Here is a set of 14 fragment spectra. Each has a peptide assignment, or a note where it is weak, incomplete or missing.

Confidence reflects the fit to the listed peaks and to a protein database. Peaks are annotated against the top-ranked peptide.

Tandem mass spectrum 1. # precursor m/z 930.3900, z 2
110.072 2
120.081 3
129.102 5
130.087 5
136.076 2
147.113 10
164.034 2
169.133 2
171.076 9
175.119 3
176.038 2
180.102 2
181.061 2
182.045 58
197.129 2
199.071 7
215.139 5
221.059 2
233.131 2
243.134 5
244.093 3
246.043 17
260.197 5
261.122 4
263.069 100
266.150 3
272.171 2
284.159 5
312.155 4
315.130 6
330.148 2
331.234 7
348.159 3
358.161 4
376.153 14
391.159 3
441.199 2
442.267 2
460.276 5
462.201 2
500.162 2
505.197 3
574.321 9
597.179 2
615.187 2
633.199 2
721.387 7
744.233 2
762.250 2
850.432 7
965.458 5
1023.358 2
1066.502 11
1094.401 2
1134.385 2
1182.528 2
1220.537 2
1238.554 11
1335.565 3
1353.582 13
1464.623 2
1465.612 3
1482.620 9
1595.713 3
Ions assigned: imm. F (120.081) | y1-H2O (129.102) | y1-NH3 (130.087) | y1 (147.113) | b2-CH4SO (199.071) | internal-IE-CO (215.139) | internal-IE (243.134) | internal-NE (244.093) | y2 (260.197) | b2 (263.069) | b3-CH4SO (312.155) | internal-NEA (315.130) | y3 (331.234) | a3 (348.159) | internal-IED (358.161) | b3 (376.153) | internal-EFN (391.159) | b4-CH4SO (441.199) | y4-H2O (442.267) | y4 (460.276) | internal-FNEA (462.201) | b4 (505.197) | y5 (574.321) | y6 (721.387) | y7 (850.432) | y8 (965.458) | y9 (1066.502) | y11-H2O (1220.537) | y11 (1238.554) | y12-H2O (1335.565) | y12 (1353.582) | y13-H2O (1464.623) | y13 (1482.620) | y14 (1595.713)
Top candidate: DM(+15.99)IEDGDTDEFNEAIK isolated at M+2
P(correct): 0.99
Could also be: none close
Modified residues: oxidation on M2
Theoretical neutral mass: 1856.7622 Da
Backbone bonds with an ion: 13 of 15

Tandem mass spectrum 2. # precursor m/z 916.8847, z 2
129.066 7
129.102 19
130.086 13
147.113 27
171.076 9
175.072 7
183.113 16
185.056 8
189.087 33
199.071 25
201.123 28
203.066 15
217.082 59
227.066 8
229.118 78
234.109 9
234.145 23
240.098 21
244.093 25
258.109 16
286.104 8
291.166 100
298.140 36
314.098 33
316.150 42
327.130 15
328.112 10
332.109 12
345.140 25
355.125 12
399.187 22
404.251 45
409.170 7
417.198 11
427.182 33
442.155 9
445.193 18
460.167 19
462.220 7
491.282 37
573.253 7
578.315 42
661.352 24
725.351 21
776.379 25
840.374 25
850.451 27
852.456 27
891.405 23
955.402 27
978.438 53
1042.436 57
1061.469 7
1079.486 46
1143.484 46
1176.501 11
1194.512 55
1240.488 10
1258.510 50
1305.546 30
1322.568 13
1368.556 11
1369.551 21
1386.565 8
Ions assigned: y1-H2O (129.102) | y1-NH3 (130.086) | y1 (147.113) | internal-TS-H2O (171.076) | internal-SS (175.072) | internal-DS-H2O (185.056) | internal-TS (189.087) | internal-SE-H2O (199.071) | a2 (201.123) | internal-DS (203.066) | internal-SE (217.082) | b2 (229.118) | y2 (234.145) | internal-EQ-H2O (240.098) | internal-QD (244.093) | internal-EQ (258.109) | y3 (291.166) | b3-H2O (298.140) | internal-DSE-H2O (314.098) | b3 (316.150) | internal-SEQ-H2O (327.130) | internal-DSE (332.109) | internal-SEQ (345.140) | y4 (404.251) | a4 (417.198) | b4-H2O (427.182) | b4 (445.193) | internal-DSEQ (460.167) | y5 (491.282) | b5 (573.253) | y6 (578.315) | y7-CH4SO (661.352) | y7 (725.351) | y8-CH4SO (776.379) | y8 (840.374) | y9-CH4SO (891.405) | y9 (955.402) | y10-CH4SO (978.438) | y10 (1042.436) | y11-CH4SO (1079.486) | y11 (1143.484) | y12-CH4SO (1194.512) | y12-H2O (1240.488) | y12 (1258.510) | y13-CH4SO (1322.568) | y13-H2O (1368.556) | y13-NH3 (1369.551) | y13 (1386.565)
Top candidate: LDSEQDTSDDM(+15.99)SSLGSK isolated at M+2
P(correct): 0.99
Could also be: none close
Modified residues: oxidation on M11
Theoretical neutral mass: 1829.7473 Da
Backbone bonds with an ion: 15 of 16

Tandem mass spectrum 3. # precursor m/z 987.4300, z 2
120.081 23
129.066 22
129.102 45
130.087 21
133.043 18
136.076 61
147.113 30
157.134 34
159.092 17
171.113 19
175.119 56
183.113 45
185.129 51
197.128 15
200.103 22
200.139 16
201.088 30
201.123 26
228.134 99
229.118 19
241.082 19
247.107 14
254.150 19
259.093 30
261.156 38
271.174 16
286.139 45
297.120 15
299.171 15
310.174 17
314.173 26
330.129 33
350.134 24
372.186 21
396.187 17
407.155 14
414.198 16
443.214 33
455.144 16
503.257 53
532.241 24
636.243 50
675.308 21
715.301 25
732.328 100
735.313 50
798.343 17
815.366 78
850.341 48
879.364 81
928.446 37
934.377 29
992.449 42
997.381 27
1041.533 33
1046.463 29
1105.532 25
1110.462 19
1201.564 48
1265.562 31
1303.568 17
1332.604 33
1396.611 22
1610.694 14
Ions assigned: b2 (129.066) | y1-H2O (129.102) | y1-NH3 (130.087) | imm. C(cam) (133.043) | imm. Y (136.076) | y1 (147.113) | a3 (200.139) | b3 (228.134) | y2 (261.156) | internal-VAD (286.139) | b4 (299.171) | internal-ADY (350.134) | y3-NH3 (372.186) | b5-H2O (396.187) | b5 (414.198) | internal-YMC(+57.02) (455.144) | y4 (503.257) | y6 (675.308) | y7-NH3 (715.301) | y7 (732.328) | y8-CH4SO (815.366) | y8 (879.364) | y9-CH4SO (928.446) | y9 (992.449) | y10-CH4SO (1041.533) | y10 (1105.532) | y11-CH4SO (1201.564) | y11 (1265.562) | y12-CH4SO (1332.604) | y12 (1396.611) | y14-CH4SO (1610.694)
Top candidate: GAVADYMC(+57.02)LIM(+15.99)GGDNQNK isolated at M+1
P(correct): 0.99
Could also be: none close
Modified residues: carbamidomethylation on C8 and oxidation on M11
Theoretical neutral mass: 1971.8489 Da
Backbone bonds with an ion: 14 of 17

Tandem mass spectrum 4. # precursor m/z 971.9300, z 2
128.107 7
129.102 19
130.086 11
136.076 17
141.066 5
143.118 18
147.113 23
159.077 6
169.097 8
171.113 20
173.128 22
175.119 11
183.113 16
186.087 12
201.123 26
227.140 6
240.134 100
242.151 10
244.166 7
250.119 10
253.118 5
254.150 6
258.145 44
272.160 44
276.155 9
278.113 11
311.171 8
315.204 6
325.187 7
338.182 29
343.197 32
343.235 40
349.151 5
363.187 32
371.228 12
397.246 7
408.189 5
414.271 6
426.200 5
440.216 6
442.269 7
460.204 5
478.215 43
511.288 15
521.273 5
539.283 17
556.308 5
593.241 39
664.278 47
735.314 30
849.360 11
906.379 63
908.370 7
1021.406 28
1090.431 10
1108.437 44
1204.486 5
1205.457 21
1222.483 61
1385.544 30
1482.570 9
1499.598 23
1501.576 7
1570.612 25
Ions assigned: y1-H2O (129.102) | y1-NH3 (130.086) | imm. Y (136.076) | internal-TG-H2O (141.066) | internal-GL-CO (143.118) | y1 (147.113) | internal-TG (159.077) | internal-GL (171.113) | a2 (173.128) | b2-H2O (183.113) | internal-AN (186.087) | b2 (201.123) | b3-H2O (240.134) | internal-GLA (242.151) | internal-NY-CO (250.119) | internal-TGL-H2O (254.150) | b3 (258.145) | internal-TGL (272.160) | y2 (276.155) | internal-NY (278.113) | internal-TGLA (343.197) | a4 (343.235) | internal-ANY (349.151) | y3 (363.187) | b4 (371.228) | a5 (414.271) | b5 (442.269) | y4-H2O (460.204) | y4 (478.215) | b6-NH3 (539.283) | b6 (556.308) | y5 (593.241) | y6 (664.278) | y7 (735.314) | y8 (849.360) | y9 (906.379) | y10 (1021.406) | y11-H2O (1090.431) | y11 (1108.437) | y12-NH3 (1205.457) | y12 (1222.483) | y13 (1385.544) | y14-NH3 (1482.570) | y14 (1499.598) | y15 (1570.612)
Top candidate: VTGLANYNSN(+0.98)GNAADDSEK isolated at M+2
P(correct): 0.90
Could also be: none close
Modified residues: deamidation on N10
Theoretical neutral mass: 1939.8395 Da
Backbone bonds with an ion: 17 of 18

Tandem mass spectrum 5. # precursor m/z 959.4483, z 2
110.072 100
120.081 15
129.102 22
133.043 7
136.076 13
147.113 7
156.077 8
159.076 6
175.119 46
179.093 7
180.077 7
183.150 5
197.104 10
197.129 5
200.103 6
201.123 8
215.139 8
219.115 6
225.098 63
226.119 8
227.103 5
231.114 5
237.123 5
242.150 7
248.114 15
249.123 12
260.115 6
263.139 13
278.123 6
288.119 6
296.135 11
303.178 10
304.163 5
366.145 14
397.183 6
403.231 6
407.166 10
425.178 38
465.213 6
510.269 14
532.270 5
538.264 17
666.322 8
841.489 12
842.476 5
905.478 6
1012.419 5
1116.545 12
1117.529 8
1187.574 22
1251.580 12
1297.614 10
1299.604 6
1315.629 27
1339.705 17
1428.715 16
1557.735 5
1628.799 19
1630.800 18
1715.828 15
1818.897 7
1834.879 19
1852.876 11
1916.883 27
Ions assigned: imm. H (110.072) | imm. C(cam) (133.043) | y1 (175.119) | a2 (197.104) | b2 (225.098) | b3-H2O (278.123) | internal-SAE (288.119) | b3 (296.135) | a4 (397.183) | y3 (403.231) | b4-H2O (407.166) | b4 (425.178) | a5 (510.269) | y4 (532.270) | b5 (538.264) | b6 (666.322) | y7 (905.478) | b9 (1012.419) | y9-CH4SO (1116.545) | y10-CH4SO (1187.574) | y10 (1251.580) | y11-CH4SO (1315.629) | y12-CH4SO (1428.715) | y14-CH4SO (1628.799) | y15-CH4SO (1715.828) | precursor (1916.883)
Top candidate: HSAEIQAC(+57.02)DLLM(+15.99)EIDR isolated at M+1
P(correct): 0.99
Could also be: none close
Modified residues: carbamidomethylation on C8 and oxidation on M12
Theoretical neutral mass: 1915.8768 Da
Backbone bonds with an ion: 9 of 15

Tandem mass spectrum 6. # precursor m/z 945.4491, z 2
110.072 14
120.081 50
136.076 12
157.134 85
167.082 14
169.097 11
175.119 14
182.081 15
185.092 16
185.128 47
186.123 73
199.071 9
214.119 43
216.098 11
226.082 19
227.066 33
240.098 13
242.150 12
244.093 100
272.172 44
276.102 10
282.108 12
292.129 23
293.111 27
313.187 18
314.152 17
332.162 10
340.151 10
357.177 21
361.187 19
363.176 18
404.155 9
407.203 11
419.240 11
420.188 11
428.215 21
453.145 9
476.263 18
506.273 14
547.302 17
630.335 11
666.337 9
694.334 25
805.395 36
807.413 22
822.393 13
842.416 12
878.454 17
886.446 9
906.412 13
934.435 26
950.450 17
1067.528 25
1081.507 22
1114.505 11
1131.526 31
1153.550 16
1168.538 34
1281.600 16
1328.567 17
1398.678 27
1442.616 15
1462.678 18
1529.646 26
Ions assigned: imm. H (110.072) | imm. F (120.081) | imm. Y (136.076) | a2 (157.134) | y1 (182.081) | b2 (185.128) | y2-H2O (292.129) | y2-NH3 (293.111) | b3 (313.187) | internal-PSF-H2O (314.152) | internal-PSF (332.162) | internal-LQD (357.177) | internal-PQH (363.176) | y3-H2O (420.188) | b4 (428.215) | internal-PQHL (476.263) | internal-PQHLA (547.302) | internal-PSFPQH (694.334) | y7-CH4SO (842.416) | y7 (906.412) | y9-CH4SO (1067.528) | y9-NH3 (1114.505) | y9 (1131.526) | y12-CH4SO (1398.678) | y12 (1462.678)
Top candidate: ALQDPSFPQHLAM(+15.99)QQY
P(correct): 0.70
Could also be: anything else, 0.30

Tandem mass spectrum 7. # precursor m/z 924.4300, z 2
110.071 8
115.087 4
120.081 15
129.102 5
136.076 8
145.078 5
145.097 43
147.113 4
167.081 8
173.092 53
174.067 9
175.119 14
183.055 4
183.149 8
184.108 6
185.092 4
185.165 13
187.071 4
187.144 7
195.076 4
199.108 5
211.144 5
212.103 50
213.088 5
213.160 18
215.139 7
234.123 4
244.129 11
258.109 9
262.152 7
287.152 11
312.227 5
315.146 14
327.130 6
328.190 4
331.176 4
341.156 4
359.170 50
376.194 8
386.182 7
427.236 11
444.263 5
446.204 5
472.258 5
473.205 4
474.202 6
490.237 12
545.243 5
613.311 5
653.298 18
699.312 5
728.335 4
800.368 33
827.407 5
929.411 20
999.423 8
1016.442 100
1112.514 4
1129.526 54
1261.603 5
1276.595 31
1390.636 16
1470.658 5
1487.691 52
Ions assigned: imm. F (120.081) | imm. Y (136.076) | a2 (145.097) | b2 (173.092) | y1 (175.119) | internal-PN-CO (184.108) | internal-DP-CO (185.092) | internal-AD (187.071) | internal-PN (212.103) | internal-DP (213.088) | b3 (244.129) | internal-AAD (258.109) | y2 (262.152) | internal-DPN (327.130) | y3-NH3 (359.170) | y3 (376.194) | internal-PNFI (472.258) | internal-DPNF (474.202) | y4 (490.237) | y5 (653.298) | b7-H2O (699.312) | y6 (800.368) | y7 (929.411) | y8-NH3 (999.423) | y8 (1016.442) | y9 (1129.526) | y10 (1276.595) | y11 (1390.636) | b13 (1470.658) | y12 (1487.691)
Top candidate: TAADPNFISEFYNNSR isolated at M+2
P(correct): 0.99
Could also be: none close
Modified residues: none
Theoretical neutral mass: 1844.8329 Da
Backbone bonds with an ion: 14 of 15

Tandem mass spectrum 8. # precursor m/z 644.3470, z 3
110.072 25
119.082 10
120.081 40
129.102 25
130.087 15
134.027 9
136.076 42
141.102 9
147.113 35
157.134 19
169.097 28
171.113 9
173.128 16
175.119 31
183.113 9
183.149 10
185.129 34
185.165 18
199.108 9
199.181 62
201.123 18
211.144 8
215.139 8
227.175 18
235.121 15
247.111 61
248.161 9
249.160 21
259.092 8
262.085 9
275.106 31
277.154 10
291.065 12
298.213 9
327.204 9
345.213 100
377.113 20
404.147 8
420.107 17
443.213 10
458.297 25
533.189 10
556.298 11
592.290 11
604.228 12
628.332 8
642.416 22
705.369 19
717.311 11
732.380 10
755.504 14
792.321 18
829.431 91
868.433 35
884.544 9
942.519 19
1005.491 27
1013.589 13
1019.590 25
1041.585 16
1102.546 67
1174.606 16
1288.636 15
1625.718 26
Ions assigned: imm. H (110.072) | imm. Y (136.076) | a2 (157.134) | y1 (175.119) | b2 (185.129) | b7 (628.332) | y6 (732.380) | y7 (829.431) | y8 (942.519) | y9 (1041.585)
Top candidate: IAVTAGDM(+15.99)IVIPSGIYHR isolated at M+2
P(correct): 0.85
Could also be: anything else, 0.15
Modified residues: oxidation on M8
Theoretical neutral mass: 1928.0190 Da
Backbone bonds with an ion: 7 of 17

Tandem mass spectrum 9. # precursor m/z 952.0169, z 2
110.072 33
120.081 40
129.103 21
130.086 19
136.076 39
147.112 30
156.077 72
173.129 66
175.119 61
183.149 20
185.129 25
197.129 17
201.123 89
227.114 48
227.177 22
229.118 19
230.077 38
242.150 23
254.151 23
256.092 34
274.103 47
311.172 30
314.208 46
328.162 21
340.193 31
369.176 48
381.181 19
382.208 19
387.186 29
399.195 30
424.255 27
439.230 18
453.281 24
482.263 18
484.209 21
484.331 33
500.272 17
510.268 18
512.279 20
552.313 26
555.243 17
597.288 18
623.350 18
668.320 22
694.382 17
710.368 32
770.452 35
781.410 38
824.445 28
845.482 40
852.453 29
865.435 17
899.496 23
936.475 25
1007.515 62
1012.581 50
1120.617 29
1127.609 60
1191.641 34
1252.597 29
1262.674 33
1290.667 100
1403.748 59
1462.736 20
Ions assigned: imm. Y (136.076) | y1 (175.119) | b3-H2O (256.092) | b3 (274.103) | b4-H2O (369.176) | internal-GQPV (382.208) | b4 (387.186) | b5-H2O (482.263) | y4 (484.331) | b5 (500.272) | y7 (770.452) | y8 (899.496) | y9 (1012.581) | y10 (1127.609) | y11 (1290.667) | y12 (1403.748)
Top candidate: DGTLLLYDLETGQPVLR
P(correct): 0.90
Could also be: none close
Modified residues: none
Theoretical neutral mass: 1902.0098 Da
Backbone bonds with an ion: 10 of 16

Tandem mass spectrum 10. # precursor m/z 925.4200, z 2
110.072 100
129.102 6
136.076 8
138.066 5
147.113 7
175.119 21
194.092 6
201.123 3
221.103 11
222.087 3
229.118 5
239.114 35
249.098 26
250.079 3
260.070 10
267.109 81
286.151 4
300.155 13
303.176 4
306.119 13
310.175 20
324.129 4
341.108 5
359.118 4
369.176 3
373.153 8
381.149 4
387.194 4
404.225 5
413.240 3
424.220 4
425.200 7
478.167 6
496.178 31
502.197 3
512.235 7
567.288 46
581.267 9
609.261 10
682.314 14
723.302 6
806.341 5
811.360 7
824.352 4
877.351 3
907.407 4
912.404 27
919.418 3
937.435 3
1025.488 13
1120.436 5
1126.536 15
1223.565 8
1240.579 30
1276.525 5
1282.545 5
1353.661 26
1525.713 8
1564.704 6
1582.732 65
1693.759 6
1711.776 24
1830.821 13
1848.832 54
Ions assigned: imm. H (110.072) | imm. Y (136.076) | y1 (175.119) | internal-DI-CO (201.123) | internal-DI (229.118) | a2 (239.114) | b2-H2O (249.098) | b2 (267.109) | y2-NH3 (286.151) | y2 (303.176) | b3-H2O (306.119) | b3 (324.129) | internal-EGGD (359.118) | b4 (381.149) | y3-NH3 (387.194) | y3 (404.225) | b5-H2O (478.167) | b5 (496.178) | y4 (567.288) | a6 (581.267) | b6 (609.261) | y5 (682.314) | b7 (723.302) | b8-H2O (806.341) | y6 (811.360) | b8 (824.352) | y7 (912.404) | b9-H2O (919.418) | b9 (937.435) | y8 (1025.488) | y9 (1126.536) | y10 (1240.579) | b12 (1282.545) | y11 (1353.661) | y13 (1525.713) | y14 (1582.732) | y15-H2O (1693.759) | y15 (1711.776) | precursor (1848.832)
Top candidate: HEGGDINTITEDYTQR isolated at M+1
P(correct): 0.99
Could also be: none close
Modified residues: none
Theoretical neutral mass: 1847.8286 Da
Backbone bonds with an ion: 15 of 15

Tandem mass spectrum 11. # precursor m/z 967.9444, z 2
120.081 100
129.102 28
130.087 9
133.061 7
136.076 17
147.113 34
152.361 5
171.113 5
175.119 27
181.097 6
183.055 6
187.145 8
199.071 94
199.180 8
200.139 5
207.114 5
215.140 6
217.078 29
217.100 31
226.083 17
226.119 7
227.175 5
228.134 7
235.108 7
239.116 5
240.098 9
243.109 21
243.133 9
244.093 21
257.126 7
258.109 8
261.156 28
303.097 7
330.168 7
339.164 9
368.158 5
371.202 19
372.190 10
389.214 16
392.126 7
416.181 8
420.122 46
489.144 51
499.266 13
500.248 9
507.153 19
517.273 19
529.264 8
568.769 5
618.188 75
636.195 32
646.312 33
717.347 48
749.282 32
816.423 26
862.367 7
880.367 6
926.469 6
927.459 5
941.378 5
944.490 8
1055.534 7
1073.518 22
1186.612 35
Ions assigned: imm. F (120.081) | y1-H2O (129.102) | y1-NH3 (130.087) | y1 (147.113) | internal-VA (171.113) | internal-LL-CO (199.180) | internal-QV-CO (200.139) | internal-FS-CO (207.114) | internal-EL-CO (215.140) | internal-LL (227.175) | internal-QV (228.134) | internal-FS (235.108) | internal-EQ-H2O (240.098) | internal-QN (243.109) | internal-EL (243.133) | internal-QQ (257.126) | internal-EQ (258.109) | y2 (261.156) | internal-SEL (330.168) | y3-H2O (371.202) | y3-NH3 (372.190) | y3 (389.214) | a3 (392.126) | b3 (420.122) | b4-H2O (489.144) | y4-H2O (499.266) | y4-NH3 (500.248) | b4 (507.153) | y4 (517.273) | b5-H2O (618.188) | b5 (636.195) | y5 (646.312) | y6 (717.347) | b6 (749.282) | y7 (816.423) | b7 (862.367) | y8-H2O (926.469) | y8-NH3 (927.459) | y8 (944.490) | y9 (1073.518) | y10 (1186.612)
Top candidate: C(+39.99)EFSELLEQVAEQQNK
P(correct): 0.70
Could also be: anything else, 0.30

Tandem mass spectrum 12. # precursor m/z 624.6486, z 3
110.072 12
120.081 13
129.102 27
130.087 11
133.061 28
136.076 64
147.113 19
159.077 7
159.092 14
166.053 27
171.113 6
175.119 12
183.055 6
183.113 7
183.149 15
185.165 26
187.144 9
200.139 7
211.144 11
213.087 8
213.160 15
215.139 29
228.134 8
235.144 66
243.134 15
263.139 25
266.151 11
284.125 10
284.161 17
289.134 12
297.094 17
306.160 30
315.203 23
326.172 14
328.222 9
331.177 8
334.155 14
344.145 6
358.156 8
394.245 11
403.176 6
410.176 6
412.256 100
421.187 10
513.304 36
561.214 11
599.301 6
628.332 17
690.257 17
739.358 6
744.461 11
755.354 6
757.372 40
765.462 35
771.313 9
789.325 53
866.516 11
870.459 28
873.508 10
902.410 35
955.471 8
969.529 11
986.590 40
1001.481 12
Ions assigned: y1-H2O (129.102) | y1-NH3 (130.087) | y1 (147.113) | y2-H2O (200.139) | internal-PPA (266.151) | y6-NH3++ (306.160) | y3 (315.203) | internal-DEV (344.145) | y4-H2O (394.245) | y4 (412.256) | y5 (513.304) | b5 (561.214) | y6 (628.332) | b6 (690.257) | y7-H2O (739.358) | y7 (757.372) | b7-H2O (771.313) | b7 (789.325) | y8 (870.459) | b8 (902.410) | y9 (969.529) | b9 (1001.481)
Top candidate: SDDKDEVIVIEDTPPAK isolated at M+1
P(correct): 0.99
Could also be: none close
Modified residues: none
Theoretical neutral mass: 1869.9208 Da
Backbone bonds with an ion: 11 of 16

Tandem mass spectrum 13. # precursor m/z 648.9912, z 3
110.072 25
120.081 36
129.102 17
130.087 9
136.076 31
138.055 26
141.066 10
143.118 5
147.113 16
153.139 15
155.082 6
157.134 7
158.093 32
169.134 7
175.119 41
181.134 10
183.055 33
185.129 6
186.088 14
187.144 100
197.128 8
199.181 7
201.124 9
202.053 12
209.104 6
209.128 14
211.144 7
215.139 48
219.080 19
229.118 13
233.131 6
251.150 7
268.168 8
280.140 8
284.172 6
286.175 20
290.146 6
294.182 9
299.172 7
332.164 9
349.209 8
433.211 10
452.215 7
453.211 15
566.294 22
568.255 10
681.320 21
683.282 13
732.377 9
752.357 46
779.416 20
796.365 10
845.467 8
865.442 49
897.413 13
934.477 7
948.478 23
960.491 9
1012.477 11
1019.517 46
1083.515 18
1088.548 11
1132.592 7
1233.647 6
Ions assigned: imm. H (110.072) | imm. F (120.081) | y1-H2O (129.102) | y1-NH3 (130.087) | y1 (147.113) | a2 (158.093) | b2 (186.088) | internal-AAH (280.140) | y2 (294.182) | b3 (299.172) | b11-NH3++ (566.294) | y4 (568.255) | y5 (683.282) | y6 (796.365) | y7 (897.413) | b9 (934.477)
Top candidate: NALAAHLDQLTLDNC(+57.02)FK isolated at M+1
P(correct): 0.99
Could also be: none close
Modified residues: carbamidomethylation on C15
Theoretical neutral mass: 1942.9571 Da
Backbone bonds with an ion: 9 of 16

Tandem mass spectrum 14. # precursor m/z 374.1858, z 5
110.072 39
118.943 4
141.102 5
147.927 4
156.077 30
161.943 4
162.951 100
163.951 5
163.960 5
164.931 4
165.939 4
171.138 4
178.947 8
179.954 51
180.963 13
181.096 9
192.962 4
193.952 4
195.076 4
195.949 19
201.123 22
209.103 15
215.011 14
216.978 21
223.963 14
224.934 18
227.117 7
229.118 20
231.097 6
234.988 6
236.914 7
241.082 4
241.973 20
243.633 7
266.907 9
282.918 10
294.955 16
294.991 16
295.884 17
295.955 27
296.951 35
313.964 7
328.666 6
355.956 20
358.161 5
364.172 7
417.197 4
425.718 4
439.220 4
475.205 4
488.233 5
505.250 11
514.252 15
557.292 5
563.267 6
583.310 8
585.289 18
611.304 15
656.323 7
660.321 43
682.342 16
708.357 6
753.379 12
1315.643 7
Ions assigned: imm. H (110.072) | y1 (156.077) | a2 (201.123) | y2-H2O (209.103) | y2 (227.117) | b2 (229.118) | b3 (358.161) | y3 (364.172) | internal-AHAH (417.197) | y13+++ (439.220) | y4-NH3 (475.205) | internal-PAQHA (505.250) | internal-PAHAH (514.252) | y5 (563.267) | internal-PAHAHA (585.289) | internal-PPAHAH (611.304) | y6 (660.321) | y13 (1315.643)
Top candidate: VEEPPPAHAHAAPAQHAH
P(correct): 0.90
Could also be: none close
Modified residues: none
Theoretical neutral mass: 1865.8921 Da
Backbone bonds with an ion: 8 of 17

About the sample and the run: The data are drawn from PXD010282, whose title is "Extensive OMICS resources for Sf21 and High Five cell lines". The study's record names Spodoptera frugiperda and Trichoplusia ni. The digestion used trypsin. Peaks come from MaxQuant's processed lists, in which most multiply charged fragments are given as 1+.